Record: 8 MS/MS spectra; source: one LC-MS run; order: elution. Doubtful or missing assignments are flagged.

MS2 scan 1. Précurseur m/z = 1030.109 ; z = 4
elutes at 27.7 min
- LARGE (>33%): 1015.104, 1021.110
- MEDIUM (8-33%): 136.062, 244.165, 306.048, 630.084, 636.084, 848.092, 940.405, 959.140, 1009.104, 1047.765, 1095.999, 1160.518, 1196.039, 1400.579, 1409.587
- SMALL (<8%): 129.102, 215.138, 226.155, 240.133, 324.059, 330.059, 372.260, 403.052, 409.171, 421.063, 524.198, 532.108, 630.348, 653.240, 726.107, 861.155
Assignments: none
Candidate: unassigned
Neutral mass: 4116.407 Da

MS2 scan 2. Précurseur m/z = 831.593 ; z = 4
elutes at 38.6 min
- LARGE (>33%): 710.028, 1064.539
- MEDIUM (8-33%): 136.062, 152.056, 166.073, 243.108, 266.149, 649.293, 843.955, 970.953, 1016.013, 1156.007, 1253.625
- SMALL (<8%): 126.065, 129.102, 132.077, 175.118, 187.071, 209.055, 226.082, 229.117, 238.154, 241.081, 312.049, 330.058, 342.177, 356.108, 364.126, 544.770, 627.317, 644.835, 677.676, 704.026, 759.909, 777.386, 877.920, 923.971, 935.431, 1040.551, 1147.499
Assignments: none
Candidate: unknown
Neutral mass: 3322.343 Da

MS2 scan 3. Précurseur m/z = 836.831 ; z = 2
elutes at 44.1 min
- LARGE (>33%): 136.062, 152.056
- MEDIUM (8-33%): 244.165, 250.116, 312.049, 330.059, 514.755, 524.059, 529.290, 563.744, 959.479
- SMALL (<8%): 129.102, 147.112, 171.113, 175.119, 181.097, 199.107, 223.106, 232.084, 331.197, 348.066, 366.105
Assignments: 147.112 y1 +K, 244.165 y2 +P, 331.197 y3 +S, 529.290 y5 +PT, 129.102 y1-H2O, 959.479 y9-H3PO4, 563.744 y10-H3PO4^2+, 223.106 a2
Candidate: YSPTS[+79.9663]PTYS[+79.9663]PTSPK
Match confidence: fair
Other contenders: YS[+79.9663]PTSPTYS[+79.9663]PTSPK - speculative; YSPTS[+79.9663]PT[+79.9663]YSPTSPK - speculative
The peaks do not settle the modification site.
Neutral mass: 1671.647 Da

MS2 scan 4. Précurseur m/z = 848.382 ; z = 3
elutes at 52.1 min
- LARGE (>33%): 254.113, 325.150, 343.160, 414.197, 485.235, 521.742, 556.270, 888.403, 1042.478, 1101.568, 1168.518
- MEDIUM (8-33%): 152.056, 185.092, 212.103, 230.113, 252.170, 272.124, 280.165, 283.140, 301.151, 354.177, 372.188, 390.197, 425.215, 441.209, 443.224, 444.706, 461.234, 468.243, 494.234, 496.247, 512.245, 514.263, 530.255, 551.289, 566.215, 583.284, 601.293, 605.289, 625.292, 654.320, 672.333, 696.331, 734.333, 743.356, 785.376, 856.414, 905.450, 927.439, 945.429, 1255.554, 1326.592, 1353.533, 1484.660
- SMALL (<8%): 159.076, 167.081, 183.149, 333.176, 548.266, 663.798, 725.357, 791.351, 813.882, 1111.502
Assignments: none
Candidate: not identified
Neutral mass: 2542.124 Da

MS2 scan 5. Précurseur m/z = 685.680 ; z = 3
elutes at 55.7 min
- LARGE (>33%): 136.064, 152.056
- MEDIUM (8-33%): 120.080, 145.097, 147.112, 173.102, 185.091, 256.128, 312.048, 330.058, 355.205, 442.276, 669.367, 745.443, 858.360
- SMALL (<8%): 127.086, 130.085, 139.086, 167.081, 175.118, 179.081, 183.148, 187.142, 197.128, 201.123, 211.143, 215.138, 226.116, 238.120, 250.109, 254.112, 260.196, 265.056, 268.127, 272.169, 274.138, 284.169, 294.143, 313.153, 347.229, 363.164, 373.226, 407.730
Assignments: 147.112 y1 +K, 260.196 y2 +L, 347.229 y3 +S, 745.443 y7, 373.226 y7^2+, 274.138 b3 +TAT, 130.085 y1-NH3, 256.128 b3-H2O, 145.097 a2
Candidate: TATVSSPLTSPTS[+79.9663]PSTLSLK
Match confidence: tentative
Other contenders: TATVSSPLTS[+79.9663]PTSPSTLSLK - speculative; TATVSS[+79.9663]PLTSPTSPSTLSLK - speculative; TATVSSPLT[+79.9663]SPTSPSTLSLK - speculative
The peaks do not settle the modification site.
Neutral mass: 2054.018 Da

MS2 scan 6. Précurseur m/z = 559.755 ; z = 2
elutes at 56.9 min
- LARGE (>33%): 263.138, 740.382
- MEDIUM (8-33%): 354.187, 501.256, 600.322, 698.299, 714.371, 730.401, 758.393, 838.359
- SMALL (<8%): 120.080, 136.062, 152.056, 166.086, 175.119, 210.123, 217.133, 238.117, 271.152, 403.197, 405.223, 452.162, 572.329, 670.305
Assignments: none
Candidate: no peptide assigned
Neutral mass: 1117.495 Da

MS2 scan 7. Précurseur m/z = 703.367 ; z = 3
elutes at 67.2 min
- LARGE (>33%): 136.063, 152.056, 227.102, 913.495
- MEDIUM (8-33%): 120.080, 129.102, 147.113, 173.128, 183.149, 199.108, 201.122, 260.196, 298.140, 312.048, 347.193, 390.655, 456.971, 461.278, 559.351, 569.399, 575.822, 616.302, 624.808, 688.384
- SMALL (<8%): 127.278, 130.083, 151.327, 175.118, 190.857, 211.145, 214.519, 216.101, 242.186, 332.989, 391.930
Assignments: 147.113 y1 +K, 347.193 y3 +AE, 559.351 y5 +VL, 688.384 y6 +E, 242.186 b2 +KL, 913.495 b8, 129.102 y1-H2O
Candidate: KLELSDNIIS[+79.9663]GGLEVLAEK
Match confidence: good
Other contenders: none found
Mods: phosphorylation on S10 | Formula: C89H155N22O34P | Backbone bonds with an ion: 6 of 18 | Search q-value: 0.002 | Neutral mass: 2107.079 Da

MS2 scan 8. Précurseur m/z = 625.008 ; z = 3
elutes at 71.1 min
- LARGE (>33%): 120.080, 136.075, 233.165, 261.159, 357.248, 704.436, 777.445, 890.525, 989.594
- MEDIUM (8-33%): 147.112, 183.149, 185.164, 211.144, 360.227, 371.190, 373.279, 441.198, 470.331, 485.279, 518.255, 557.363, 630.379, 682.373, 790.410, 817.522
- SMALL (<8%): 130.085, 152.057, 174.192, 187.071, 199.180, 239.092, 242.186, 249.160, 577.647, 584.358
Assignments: 147.112 y1 +K, 357.248 y3 +PI, 470.331 y4 +L, 557.363 y5 +S, 704.436 y6 +F, 817.522 y7 +L, 242.186 b2 +IK, 130.085 y1-NH3, 682.373 b6-H3PO4, 183.149 internal LP-CO, 211.144 internal LP, 120.080 imm F, 136.075 imm Y
Candidate: IKS[+79.9663]LEEIYLFSLPIK
Match confidence: fair
Other contenders: IKSLEEIY[+79.9663]LFSLPIK - speculative
The peaks do not settle the modification site.
Neutral mass: 1872.002 Da
Likely co-fragmented peptide: LFVLFGAEILK (2+), giving 261.159 b2, 360.227 b3, 373.279 y3, 630.379 y6, 777.445 y7, 989.594 y9

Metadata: Sample: Homo sapiens. Proteomic and phosphoproteomic profiling of a panel of AML, esophageal and hepatocellular carcinoma cell lines, each grown in three independent cultures, to train a machine learning model that ranks anti-cancer drugs by efficacy. Runs are basal profiles without drug treatment. Urea lysis, trypsin digestion, Oasis HLB desalting, TiO2 phosphopeptide enrichment; LC-MS/MS on Dionex UltiMate 3000 with Q Exactive Plus, 60 min gradient, data-dependent HCD acquisition. Sample details: material: cancer cell line. The peptides result from digestion with trypsin. Instrument of acquisition: Q Exactive Plus.